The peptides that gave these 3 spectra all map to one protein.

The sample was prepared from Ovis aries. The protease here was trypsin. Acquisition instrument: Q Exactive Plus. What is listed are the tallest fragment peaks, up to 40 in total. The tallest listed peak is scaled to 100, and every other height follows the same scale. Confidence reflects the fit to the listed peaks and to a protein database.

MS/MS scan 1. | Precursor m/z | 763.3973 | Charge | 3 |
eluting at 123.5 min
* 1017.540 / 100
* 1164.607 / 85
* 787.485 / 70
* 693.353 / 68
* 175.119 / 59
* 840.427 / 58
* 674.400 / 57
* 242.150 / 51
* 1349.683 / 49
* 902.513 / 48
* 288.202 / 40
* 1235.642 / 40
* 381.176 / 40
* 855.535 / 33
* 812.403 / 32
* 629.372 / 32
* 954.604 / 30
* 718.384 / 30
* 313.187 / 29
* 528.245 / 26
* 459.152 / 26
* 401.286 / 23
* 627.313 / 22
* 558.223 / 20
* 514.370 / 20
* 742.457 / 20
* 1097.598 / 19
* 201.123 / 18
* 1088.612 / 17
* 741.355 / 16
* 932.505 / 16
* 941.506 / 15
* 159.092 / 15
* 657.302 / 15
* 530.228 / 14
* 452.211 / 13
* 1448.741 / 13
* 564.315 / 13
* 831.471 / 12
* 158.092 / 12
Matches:
1) IQAPPGEFVNAFDDLC(+57.02)LLIR | almost certain
Ion assignments: 158.092 is y_1-NH3, 175.119 is y_1, 242.150 is b_2, 288.202 is y_2, 313.187 is b_3, 381.176 is int(PPGE), 401.286 is y_3, 514.370 is y_4, 528.245 is int(PPGEF), 564.315 is b_6, 627.313 is int(PPGEFV), 674.400 is y_5, 693.353 is b_7, 787.485 is y_6, 840.427 is b_8, 902.513 is y_7, 1017.540 is y_8, 1164.607 is y_9, 1235.642 is y_10, 1349.683 is y_11, 1448.741 is y_12

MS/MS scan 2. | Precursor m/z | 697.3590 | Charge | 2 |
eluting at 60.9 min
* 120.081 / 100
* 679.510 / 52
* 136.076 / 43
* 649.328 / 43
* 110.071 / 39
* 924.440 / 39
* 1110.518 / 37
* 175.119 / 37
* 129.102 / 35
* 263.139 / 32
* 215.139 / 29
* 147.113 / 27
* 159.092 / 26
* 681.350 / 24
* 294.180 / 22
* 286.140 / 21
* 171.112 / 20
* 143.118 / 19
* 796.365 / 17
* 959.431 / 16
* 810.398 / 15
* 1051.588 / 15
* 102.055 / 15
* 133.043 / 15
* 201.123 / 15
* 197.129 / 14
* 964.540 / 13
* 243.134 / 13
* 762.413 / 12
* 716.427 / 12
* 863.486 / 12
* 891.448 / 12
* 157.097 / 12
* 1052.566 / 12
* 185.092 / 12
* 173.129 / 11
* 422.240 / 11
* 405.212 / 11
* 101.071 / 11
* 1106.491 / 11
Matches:
1) GIIWNETEYLR | almost certain
Ion assignments: 102.055 is imm(E), 136.076 is imm(Y), 143.118 is a_2, 159.092 is imm(W), 171.112 is b_2, 175.119 is y_1, 681.350 is y_5, 810.398 is y_6, 924.440 is y_7, 1110.518 is y_8

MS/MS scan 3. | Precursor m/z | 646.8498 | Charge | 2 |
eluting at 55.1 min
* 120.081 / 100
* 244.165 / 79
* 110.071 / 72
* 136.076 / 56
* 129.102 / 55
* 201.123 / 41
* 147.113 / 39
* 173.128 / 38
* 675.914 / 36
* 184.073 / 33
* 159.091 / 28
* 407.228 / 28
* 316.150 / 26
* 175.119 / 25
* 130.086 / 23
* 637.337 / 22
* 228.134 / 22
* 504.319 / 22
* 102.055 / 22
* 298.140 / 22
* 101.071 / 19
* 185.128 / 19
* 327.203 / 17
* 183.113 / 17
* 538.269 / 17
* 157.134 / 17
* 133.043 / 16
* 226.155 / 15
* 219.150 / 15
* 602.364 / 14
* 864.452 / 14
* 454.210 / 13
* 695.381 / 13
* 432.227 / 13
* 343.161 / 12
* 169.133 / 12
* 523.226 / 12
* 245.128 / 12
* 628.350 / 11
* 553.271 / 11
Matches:
1) LSDLNLVMYPK | almost certain
Ion assignments: 129.102 is y_1-H2O, 130.086 is y_1-NH3, 136.076 is imm(Y), 147.113 is y_1, 173.128 is a_2, 183.113 is b_2-H2O, 201.123 is b_2, 226.155 is y_2-H2O, 244.165 is y_2, 298.140 is b_3-H2O, 316.150 is b_3, 327.203 is int(NLV), 343.161 is int(DLN), 407.228 is y_3, 538.269 is y_4, 637.337 is y_5

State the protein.
F-actin-capping protein subunit alpha (JEQ12_014893, A0A6P3EB64).

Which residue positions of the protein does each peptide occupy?
IQAPPGEFVNAFDDLCLLIR (20-39), GIIWNETEYLR (108-118), LSDLNLVMYPK (273-283).

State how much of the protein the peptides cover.
42 of 299 residues covered (14%).